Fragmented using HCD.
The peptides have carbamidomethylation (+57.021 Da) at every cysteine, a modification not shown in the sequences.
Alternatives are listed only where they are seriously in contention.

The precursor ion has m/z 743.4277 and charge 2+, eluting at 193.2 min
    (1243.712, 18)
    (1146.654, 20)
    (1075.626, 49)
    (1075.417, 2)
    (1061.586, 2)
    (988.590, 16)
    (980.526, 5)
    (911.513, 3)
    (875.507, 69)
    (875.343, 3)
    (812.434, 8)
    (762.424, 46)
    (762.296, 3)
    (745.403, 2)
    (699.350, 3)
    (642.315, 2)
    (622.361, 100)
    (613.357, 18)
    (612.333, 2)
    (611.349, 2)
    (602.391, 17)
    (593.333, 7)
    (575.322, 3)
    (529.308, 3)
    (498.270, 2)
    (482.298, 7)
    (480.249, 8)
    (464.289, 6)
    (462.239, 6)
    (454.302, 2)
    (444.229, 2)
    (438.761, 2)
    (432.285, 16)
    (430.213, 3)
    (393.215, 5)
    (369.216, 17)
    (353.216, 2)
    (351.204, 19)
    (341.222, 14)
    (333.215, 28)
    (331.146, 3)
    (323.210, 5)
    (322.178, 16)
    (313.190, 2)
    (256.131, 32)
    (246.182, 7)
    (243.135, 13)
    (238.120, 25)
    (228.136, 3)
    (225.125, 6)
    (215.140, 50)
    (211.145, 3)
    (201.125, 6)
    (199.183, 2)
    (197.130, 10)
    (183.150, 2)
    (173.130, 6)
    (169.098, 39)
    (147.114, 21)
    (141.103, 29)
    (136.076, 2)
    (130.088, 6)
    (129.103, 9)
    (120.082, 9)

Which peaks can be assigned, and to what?
mz,ion
147.114,y1 +K
246.182,y2 +V
333.215,y3 +S
432.285,y4 +V
602.391,y6 +GI
762.424,y7 +C
875.507,y8 +L
988.590,y9 +I
1075.626,y10 +S
1146.654,y11 +A
1243.712,y12 +P
622.361,y12^2
243.135,b2 +EL
611.349,b6
129.103,y1-18
130.088,y1-17
745.403,y7-17
529.308,y10-18^2
613.357,y12-18^2
225.125,b2-18
322.178,b3-18
393.215,b4-18
480.249,b5-18
593.333,b6-18
215.140,a2
141.103,internal PA-28
169.098,internal PA
173.130,internal SI-28
183.150,internal LP-28
201.125,internal SI
211.145,internal LP
238.120,internal PAS-18
256.131,internal PAS
331.146,internal LCG
369.216,internal LPAS
430.213,internal CGIV
444.229,internal ILCG
482.298,internal PASIL

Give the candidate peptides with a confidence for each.
1) ELPASILCGIVSVK (confident, 99%)

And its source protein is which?
Flavin-containing monooxygenase 3 (FMO3, P31513), residues 287 to 300.

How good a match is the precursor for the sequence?
The error is +9.1 ppm, given a calculated m/z of 743.4209.